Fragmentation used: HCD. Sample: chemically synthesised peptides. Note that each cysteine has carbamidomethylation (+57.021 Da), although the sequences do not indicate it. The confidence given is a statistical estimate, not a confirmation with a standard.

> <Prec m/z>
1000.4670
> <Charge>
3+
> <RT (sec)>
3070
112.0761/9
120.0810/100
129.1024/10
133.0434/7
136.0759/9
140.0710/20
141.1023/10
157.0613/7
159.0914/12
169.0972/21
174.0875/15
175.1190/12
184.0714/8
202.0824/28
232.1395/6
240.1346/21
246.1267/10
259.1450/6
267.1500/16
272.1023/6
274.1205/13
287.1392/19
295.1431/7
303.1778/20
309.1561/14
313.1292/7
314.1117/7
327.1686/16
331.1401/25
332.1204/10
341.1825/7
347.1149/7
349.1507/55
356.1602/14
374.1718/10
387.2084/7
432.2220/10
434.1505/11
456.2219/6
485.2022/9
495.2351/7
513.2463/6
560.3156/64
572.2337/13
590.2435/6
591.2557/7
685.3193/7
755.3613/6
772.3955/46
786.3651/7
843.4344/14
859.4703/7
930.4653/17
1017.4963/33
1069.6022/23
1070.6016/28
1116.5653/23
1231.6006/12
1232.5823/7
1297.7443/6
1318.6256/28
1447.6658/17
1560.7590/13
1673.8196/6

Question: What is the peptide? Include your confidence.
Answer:
1. NSFFGTPAASWCLLESDVSSAPDKEAGR (99%)

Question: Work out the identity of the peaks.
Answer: [(120.0810, "Imm-F"), (560.3156, "y(5)"), (349.1507, "b(3)"), (772.3955, "y(7)"), (1017.4963, "y(10)"), (202.0824, "b(2)"), (1318.6256, "y(13)"), (331.1401, "b(3)-H2O"), (1116.5653, "y(11)"), (169.0972, "PA internal"), (240.1346, "PAA internal"), (303.1778, "y(3)"), (930.4653, "y(9)"), (1447.6658, "y(14)"), (267.1500, "FF-CO internal"), (327.1686, "GTPA internal"), (174.0875, "a(2)"), (843.4344, "y(8)"), (1560.7590, "y(15)"), (274.1205, "SW internal"), (175.1190, "y(1)"), (159.0914, "Imm-W"), (1231.6006, "y(12)"), (434.1505, "SWC internal"), (432.2220, "y(4)"), (332.1204, "b(3)-NH3"), (141.1023, "PA-CO internal"), (184.0714, "b(2)-H2O"), (133.0434, "Imm-C(cam)"), (341.1825, "PDK internal"), (295.1431, "FF internal"), (387.2084, "CLL internal"), (347.1149, "WC internal"), (513.2463, "PAASW internal"), (232.1395, "y(2)")]

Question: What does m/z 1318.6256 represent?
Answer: The ion y(13) accounts for m/z 1318.6256: the last 13 residues (SDVSSAPDKEAGR), charge 1+.